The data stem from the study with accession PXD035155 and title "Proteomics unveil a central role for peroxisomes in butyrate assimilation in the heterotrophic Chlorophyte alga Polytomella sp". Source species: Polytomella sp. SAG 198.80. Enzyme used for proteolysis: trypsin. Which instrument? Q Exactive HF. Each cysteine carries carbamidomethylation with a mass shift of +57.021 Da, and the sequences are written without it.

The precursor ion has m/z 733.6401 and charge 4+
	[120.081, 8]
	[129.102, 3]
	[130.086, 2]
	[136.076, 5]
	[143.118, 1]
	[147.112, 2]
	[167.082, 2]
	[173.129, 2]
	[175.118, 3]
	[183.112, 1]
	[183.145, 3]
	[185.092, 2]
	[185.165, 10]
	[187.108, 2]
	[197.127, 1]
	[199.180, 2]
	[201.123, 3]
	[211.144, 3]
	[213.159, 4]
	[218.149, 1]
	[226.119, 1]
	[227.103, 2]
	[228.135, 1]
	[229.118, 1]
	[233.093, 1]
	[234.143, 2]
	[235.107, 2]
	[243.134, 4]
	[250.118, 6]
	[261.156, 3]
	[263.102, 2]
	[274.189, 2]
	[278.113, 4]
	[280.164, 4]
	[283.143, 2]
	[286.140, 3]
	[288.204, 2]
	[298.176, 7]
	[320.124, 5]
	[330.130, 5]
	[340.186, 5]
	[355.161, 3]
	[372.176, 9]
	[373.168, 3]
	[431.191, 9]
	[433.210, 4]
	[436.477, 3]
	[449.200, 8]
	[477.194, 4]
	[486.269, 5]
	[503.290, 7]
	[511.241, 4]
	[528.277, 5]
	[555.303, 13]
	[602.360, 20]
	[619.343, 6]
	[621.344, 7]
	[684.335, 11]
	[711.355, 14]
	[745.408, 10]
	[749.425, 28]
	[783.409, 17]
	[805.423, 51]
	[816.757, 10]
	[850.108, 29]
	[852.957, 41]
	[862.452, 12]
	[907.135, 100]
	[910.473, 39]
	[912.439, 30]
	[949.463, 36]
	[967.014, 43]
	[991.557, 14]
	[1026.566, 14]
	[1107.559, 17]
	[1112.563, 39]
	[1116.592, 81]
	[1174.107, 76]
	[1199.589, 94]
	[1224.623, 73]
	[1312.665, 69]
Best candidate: VLGDVTDGNKLDTLREVDEIFVNTIR - near certain
Modifications: none
Elemental formula: C127H211N35O44
Precursor mass error: -1.2 ppm
Explained intensity: 49%
Bonds covered: 13 of 25
Protein match: GMP synthase [glutamine-hydrolyzing] (PPAR00522_LOCUS17703, A0A7S0YS74)
Residues: 418-443
Precursor neutral mass: 2930.531 Da
Annotation: 120.081 [imm F], 173.129 [VT-CO internal], 175.118 [y1], 183.112 [VT-H2O internal], 185.165 [a2], 201.123 [VT internal], 213.159 [b2], 229.118 [LD internal], 243.134 [EI internal], 261.156 [IF internal], 286.140 [LGD internal], 288.204 [y2], 373.168 [GDVT internal], 486.269 [y4-NH3], 503.290 [y4], 602.360 [y5], 749.425 [y6], 816.757 [y21+++], 852.957 [y14++], 907.135 [y24+++], 910.473 [y15++], 967.014 [y16++], 991.557 [y8], 1116.592 [y19++], 1174.107 [y20++], 1224.623 [y21++]